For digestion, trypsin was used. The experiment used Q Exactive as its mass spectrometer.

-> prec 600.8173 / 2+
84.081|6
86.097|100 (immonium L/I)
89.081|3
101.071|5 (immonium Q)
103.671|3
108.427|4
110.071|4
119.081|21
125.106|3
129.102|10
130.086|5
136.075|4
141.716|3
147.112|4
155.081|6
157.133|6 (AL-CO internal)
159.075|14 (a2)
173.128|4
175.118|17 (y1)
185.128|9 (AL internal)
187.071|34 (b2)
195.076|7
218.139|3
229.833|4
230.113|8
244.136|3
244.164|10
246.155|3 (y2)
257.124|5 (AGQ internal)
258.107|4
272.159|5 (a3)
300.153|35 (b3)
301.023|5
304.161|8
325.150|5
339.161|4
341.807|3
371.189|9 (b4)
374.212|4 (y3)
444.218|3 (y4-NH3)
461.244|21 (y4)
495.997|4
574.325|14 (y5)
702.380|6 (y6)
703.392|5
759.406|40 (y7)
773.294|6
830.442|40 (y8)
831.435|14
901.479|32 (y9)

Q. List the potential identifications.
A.
* DALAAGQISQAR (confidence 0.99)

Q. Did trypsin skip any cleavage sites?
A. Zero missed sites.

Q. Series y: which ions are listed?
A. y1, y2, y3, y4, y5, y6, y7, y8 and y9.